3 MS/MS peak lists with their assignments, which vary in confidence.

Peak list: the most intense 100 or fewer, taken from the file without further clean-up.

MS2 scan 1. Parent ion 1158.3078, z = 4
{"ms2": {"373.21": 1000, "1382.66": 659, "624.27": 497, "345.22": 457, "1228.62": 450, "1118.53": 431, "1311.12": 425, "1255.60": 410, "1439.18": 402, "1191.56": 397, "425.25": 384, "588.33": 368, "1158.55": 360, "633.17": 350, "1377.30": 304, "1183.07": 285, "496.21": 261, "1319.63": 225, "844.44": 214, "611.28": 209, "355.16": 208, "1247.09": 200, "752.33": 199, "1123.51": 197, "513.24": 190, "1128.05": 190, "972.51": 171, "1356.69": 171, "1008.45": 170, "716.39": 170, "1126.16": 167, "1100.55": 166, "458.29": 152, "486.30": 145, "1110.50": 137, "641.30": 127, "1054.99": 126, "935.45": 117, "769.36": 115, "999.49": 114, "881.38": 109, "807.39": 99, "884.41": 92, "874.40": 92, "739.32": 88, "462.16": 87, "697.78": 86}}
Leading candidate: STAILPEQQQQQQQQQQQQQQQQQQQ(+0.98)QQQQQQQYHIR (confidence 25%); alternatively STAILPEQQQQQQQQQQQQQQQQQQQQ(+0.98)QQQQQQYHIR (confidence 25%); alternatively STAILPEQQQQQQQQQQQQQQQQQ(+0.98)QQQQQQQQQYHIR (confidence 10%); alternatively STAILPEQQQQQQQQQQQQQQQQQQ(+0.98)QQQQQQQQYHIR (confidence 10%); alternatively none of these (confidence 30%)
The fragments leave the site open.
Fragment annotation (best match): 345.22 (a4+), 373.21 (b4+), 486.30 (b5+), 513.24 (internal QQQQ), 588.33 (y4+), 611.28 (internal PEQQQ), 716.39 (y5+), 807.39 (y12++), 844.44 (y6+), 935.45 (y14++), 972.51 (y7+), 999.49 (y15++), 1054.99 (y16-NH3++), 1100.55 (y8+), 1183.07 (y18-NH3++), 1191.56 (y18++), 1228.62 (y9+), 1247.09 (y19-NH3++), 1255.60 (y19++), 1311.12 (y20-NH3++), 1319.63 (y20++), 1356.69 (y10+), 1439.18 (y22-NH3++)

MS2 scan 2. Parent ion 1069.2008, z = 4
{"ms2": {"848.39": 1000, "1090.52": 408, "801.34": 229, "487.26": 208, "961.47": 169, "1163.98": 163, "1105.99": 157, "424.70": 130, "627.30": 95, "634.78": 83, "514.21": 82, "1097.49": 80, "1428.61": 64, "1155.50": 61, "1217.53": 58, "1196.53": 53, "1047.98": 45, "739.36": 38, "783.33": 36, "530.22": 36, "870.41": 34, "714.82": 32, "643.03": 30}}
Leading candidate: DPSVDITQDLVDES(+79.97)EEERFDDM(+15.99)SS(+79.97)PGLELPSC(+57.02)ELSR at M+1 (confidence 20%); alternatively DPSVDIT(+79.97)QDLVDESEEERFDDM(+15.99)SS(+79.97)PGLELPSC(+57.02)ELSR at M+1 (confidence 15%); alternatively DPSVDITQDLVDESEEERFDDM(+15.99)S(+79.97)S(+79.97)PGLELPSC(+57.02)ELSR at M+1 (confidence 10%); alternatively DPSVDITQDLVDES(+79.97)EEERFDDM(+15.99)S(+79.97)SPGLELPSC(+57.02)ELSR at M+1 (confidence 5%); alternatively none of these (confidence 50%)
The fragments leave the site open.
Fragment annotation (best match): 424.70 (y7++), 514.21 (b5+), 627.30 (b6+), 848.39 (y7+), 961.47 (y8+), 1090.52 (y9+), 1097.49 (y19-H3PO4++)

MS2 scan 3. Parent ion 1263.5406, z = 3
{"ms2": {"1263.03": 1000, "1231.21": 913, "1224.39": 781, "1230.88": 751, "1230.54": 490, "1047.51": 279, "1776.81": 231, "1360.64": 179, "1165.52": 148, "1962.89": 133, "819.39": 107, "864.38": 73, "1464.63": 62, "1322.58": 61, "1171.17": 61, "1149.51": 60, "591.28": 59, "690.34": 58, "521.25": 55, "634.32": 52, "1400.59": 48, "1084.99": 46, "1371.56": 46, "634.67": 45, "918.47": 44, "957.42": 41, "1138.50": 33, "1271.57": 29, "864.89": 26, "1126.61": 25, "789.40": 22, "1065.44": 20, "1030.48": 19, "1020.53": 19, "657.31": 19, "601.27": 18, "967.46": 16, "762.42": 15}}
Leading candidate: REFITGDVEPTDAESEWHS(+79.97)ENEEEEKLAGDMK at M+1 (confidence 85%); alternatively none of these (confidence 15%)
Backbone bonds with an ion: 7 of 31
Protein: Nucleosome assembly protein 1-like 4 (NAP1L4, Q99733)
Fragment annotation: 634.32 (y6+), 762.42 (y7+), 819.39 (b7+), 864.38 (y15-H3PO4++), 864.89 (y15-H3PO4++ isotope), 918.47 (b8+), 957.42 (y16-H3PO4++), 1030.48 (b9-NH3+), 1047.51 (b9+), 1065.44 (y18-H3PO4++), 1084.99 (b19-H3PO4++), 1230.54 (p-H3PO4+++), 1230.88 (p-H3PO4+++ isotope), 1231.21 (p-H3PO4+++ 2nd isotope), 1360.64 (b12+), 1962.89 (b17+)

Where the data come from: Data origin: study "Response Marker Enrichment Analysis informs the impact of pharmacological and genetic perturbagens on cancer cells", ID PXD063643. Sample origin: Homo sapiens. The peptides come from proteins digested with trypsin. Measurements were performed with Q Exactive as the instrument.